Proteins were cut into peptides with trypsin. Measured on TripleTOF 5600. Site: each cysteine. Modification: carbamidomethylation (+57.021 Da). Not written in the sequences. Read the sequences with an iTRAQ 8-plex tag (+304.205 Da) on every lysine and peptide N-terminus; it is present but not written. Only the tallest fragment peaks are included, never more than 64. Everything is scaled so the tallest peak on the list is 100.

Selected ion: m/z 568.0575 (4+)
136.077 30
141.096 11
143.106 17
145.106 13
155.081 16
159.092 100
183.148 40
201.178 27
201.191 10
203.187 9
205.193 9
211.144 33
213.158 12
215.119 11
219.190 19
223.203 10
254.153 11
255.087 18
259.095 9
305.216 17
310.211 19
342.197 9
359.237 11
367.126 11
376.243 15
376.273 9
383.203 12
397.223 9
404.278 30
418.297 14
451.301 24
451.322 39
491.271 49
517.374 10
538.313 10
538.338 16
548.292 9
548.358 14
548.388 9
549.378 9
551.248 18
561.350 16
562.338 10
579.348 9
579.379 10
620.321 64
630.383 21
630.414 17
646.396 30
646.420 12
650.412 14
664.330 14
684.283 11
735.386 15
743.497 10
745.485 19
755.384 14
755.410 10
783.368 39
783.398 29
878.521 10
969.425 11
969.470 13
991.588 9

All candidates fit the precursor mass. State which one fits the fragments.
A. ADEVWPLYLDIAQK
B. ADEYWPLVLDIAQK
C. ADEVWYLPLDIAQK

Option B. Looking at matched b and y ions, we get 7 for A, 9 for B and 7 for C.

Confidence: near certain
Peaks accounted for:
451.322	y1
579.379	y2
650.412	y3
878.521	y5
376.243	b1
491.271	b2
620.321	b3
783.368	b4
969.470	b5
745.485	y4-18
755.384	a4
310.211	int(PLV)
397.223	int(WPL)
136.077	Y immonium
159.092	W immonium